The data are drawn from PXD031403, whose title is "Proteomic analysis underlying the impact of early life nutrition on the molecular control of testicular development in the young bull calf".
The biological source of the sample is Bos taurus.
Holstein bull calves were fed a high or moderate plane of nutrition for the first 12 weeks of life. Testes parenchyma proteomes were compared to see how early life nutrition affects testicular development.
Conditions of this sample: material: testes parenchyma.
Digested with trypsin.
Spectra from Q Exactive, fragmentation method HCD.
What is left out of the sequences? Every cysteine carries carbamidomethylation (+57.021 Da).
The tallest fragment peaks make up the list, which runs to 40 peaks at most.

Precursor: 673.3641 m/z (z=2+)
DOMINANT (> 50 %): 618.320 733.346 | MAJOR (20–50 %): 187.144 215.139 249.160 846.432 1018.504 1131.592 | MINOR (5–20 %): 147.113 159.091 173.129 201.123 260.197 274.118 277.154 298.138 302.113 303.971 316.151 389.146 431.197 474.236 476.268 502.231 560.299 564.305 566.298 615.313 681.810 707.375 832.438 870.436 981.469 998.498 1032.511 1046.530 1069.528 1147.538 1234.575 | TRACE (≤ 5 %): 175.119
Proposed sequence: TILGEENLDTLK [99%]
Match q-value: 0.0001
Source protein: Caspase-8 (CASP8, Q2LGB8)
Organism: Bos taurus
Neutral mass: 1344.714 Da
Stretches of unproven order: T1-I2, G4-E5, E6-L8, D9-T10
Peak annotations:
- 147.113: y1
- 187.144: a2
- 215.139: b2
- 260.197: y2
- 476.268: y4
- 566.298: y10^2+
- 832.438: y7
- 1018.504: y9
- 1131.592: y10
Likely interfering peptide: LYAQYFQGDLK/2 at m/z 673.34, with b2 277.154, y5 560.299, y6 707.375, y7 870.436, y8 998.498, y9 1069.528